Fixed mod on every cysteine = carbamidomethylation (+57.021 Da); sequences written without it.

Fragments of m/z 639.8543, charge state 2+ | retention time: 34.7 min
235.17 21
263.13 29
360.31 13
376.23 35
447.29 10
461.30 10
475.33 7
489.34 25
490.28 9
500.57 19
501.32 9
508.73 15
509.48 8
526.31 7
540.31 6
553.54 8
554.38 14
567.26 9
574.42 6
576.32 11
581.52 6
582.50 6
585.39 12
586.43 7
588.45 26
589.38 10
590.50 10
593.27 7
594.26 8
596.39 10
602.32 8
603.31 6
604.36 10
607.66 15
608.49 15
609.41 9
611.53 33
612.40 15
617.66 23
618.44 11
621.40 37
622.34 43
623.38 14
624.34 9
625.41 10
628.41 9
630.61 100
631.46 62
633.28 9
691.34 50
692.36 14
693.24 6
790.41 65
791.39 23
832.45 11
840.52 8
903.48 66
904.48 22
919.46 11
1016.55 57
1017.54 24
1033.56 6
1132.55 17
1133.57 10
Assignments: 235.17 = a2, 263.13 = b2, 360.31 = y3, 376.23 = b3, 447.29 = y4, 461.30 = a4, 489.34 = b4, 490.28 = b4 M+1, 576.32 = y5, 581.52 = y10-H2O²⁺, 588.45 = b5, 589.38 = b5 M+1, 590.50 = y10²⁺, 630.61 = parent-H2O²⁺, 691.34 = y6, 692.36 = y6 M+1, 790.41 = y7, 791.39 = y7 M+1, 832.45 = b7, 903.48 = y8, 904.48 = y8 M+1, 919.46 = b8, 1016.55 = y9, 1017.54 = y9 M+1, 1033.56 = b9, 1132.55 = b10, 1133.57 = b10 M+1
Top candidate: VYIIVDESNVK
How sure: 99%
Close rivals: none found
Monoisotopic mass: 1277.6867 Da | Mass error: +5.7 ppm | Explained intensity: 57% | Cleavages seen: 10 of 10 | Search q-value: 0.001 | Observed mass: 1277.694 Da | Cleavage: one end was not made by the enzyme

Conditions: Conditions of this sample: run type: standard; material: synthetic tryptic peptide pool. The peptide ions were fragmented by CID; the mass spectrometer was Orbitrap Fusion ETD. Expect fragment mass errors of up to 0.5 m/z. Origin: chemical peptide synthesis.